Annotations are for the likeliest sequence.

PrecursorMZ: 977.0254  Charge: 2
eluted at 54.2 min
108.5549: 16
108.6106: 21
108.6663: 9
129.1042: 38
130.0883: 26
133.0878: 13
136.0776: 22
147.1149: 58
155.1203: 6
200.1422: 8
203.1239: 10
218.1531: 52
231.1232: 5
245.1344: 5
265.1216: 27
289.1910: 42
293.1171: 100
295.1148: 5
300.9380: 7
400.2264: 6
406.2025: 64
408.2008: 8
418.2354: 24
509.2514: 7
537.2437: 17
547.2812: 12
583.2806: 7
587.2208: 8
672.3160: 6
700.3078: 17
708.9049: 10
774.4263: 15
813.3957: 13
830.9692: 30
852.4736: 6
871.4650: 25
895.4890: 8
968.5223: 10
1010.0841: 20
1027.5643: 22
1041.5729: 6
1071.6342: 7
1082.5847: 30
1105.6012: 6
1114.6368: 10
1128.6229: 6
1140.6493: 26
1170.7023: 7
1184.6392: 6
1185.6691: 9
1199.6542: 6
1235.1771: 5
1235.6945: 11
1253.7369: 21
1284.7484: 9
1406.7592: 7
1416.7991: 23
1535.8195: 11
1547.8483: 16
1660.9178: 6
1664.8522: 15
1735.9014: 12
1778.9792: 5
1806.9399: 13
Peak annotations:
* 147.1149 = y1
* 218.1531 = y2
* 289.1910 = y3
* 418.2354 = y4
* 547.2812 = y5
* 871.4650 = y8
* 1027.5643 = y9
* 1140.6493 = y10
* 1253.7369 = y11
* 1416.7991 = y12
* 708.9049 = y12(2+)
* 1547.8483 = y13
* 774.4263 = y13(2+)
* 1660.9178 = y14
* 830.9692 = y14(2+)
* 895.4890 = y15(2+)
* 293.1171 = b2
* 406.2025 = b3
* 537.2437 = b4
* 700.3078 = b5
* 813.3957 = b6
* 1082.5847 = b8
* 1406.7592 = b11
* 1535.8195 = b12
* 1664.8522 = b13
* 1735.9014 = b14
* 1806.9399 = b15
* 129.1042 = y1-H2O
* 130.0883 = y1-NH3
* 200.1422 = y2-H2O
* 400.2264 = y4-H2O
* 265.1216 = a2
* 509.2514 = a4
* 672.3160 = a5
* 968.5223 = p-NH3(2+)
* 245.1344 = internal IM
* 295.1148 = internal MY
* 408.2008 = internal IMY
* 583.2806 = internal PNIEE
* 136.0776 = imm(Y)
Peptide matches:
* YEIMYIIRPNIEEAAK (99%)
Theoretical neutral mass: 1952.0077 Da
Error: +14.6 ppm
Intensity explained: 80%
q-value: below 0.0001
Species: Carnobacterium divergens
Residues the ladder does not order: P9-I11

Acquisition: Conditions of this sample: material: bacterial cells; medium: meat simulation medium; time: exponential growth phase. The protein sample was treated with trypsin for digestion. Spectra from Q Exactive HF-X, fragmentation method HCD.